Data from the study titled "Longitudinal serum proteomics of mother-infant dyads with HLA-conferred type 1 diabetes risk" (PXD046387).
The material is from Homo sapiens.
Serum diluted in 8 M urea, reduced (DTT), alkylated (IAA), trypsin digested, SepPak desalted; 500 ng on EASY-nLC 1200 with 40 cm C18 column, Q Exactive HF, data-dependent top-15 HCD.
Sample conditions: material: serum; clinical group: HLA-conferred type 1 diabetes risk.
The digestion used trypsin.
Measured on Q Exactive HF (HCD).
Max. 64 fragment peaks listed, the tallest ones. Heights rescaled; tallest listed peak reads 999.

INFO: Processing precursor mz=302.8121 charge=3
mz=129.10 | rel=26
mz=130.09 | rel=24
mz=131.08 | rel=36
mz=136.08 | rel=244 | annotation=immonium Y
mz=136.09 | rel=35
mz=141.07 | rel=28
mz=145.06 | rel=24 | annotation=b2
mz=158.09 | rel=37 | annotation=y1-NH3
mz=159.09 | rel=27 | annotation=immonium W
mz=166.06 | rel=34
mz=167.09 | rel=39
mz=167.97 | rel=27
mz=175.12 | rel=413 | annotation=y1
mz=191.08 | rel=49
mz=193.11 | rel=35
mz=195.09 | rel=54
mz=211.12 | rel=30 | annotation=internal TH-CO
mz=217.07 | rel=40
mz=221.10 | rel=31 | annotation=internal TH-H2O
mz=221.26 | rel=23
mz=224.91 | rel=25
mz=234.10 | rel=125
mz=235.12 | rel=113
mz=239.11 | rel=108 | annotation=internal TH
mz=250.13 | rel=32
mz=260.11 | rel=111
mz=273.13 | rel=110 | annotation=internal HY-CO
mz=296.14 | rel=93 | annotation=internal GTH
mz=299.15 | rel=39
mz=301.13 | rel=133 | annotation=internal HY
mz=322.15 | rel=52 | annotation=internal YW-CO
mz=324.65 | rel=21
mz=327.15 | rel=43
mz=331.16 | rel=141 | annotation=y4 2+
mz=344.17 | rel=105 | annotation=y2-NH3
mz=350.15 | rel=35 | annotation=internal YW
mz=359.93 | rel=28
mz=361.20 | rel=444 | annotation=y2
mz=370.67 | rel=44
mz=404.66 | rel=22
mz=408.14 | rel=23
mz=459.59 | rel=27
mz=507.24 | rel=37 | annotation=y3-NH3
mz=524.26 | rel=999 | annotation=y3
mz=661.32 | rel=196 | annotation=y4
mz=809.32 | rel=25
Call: SGTHYWR [0.99]
PTMs: none | Formula: C41H55N13O11 | Theoretical neutral mass: 905.4144 Da | Error: +0.1 ppm | Intensity explained: 74% | Protein match: Hemopexin (HPX, P02790) | Taxon: Homo sapiens | Precursor neutral mass: 905.414 Da | Termini: one end was not made by the enzyme